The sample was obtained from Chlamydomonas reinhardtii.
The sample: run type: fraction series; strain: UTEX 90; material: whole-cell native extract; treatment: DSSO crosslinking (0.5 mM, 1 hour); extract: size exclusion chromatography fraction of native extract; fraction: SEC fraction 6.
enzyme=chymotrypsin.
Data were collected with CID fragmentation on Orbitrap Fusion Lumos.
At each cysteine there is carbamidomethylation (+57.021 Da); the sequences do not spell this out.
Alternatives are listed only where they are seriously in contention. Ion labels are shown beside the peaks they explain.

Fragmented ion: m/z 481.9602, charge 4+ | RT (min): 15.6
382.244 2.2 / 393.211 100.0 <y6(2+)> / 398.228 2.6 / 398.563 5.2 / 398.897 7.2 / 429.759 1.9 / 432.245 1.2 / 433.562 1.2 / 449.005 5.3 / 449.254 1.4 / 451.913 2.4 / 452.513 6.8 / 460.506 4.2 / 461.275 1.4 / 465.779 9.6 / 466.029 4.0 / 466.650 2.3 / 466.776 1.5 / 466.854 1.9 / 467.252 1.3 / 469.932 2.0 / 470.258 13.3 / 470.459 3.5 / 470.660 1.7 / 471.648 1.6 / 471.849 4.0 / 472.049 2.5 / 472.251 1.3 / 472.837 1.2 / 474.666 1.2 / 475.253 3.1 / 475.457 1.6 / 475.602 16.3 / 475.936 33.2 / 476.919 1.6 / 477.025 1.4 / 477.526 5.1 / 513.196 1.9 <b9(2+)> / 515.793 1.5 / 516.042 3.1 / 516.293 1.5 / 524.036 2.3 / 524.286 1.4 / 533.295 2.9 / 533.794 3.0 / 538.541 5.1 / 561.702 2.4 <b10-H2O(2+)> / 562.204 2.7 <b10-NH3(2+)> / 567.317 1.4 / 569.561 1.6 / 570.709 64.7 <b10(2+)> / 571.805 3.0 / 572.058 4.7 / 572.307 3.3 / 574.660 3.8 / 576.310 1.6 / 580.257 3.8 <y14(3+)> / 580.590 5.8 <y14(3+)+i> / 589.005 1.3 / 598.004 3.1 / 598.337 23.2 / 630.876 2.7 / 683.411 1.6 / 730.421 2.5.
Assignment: DAKNM[Oxidation]M[Oxidation]CAADPRHGRY
Confidence: 0.60
Next best: n/a
Precursor neutral mass: 1923.812 Da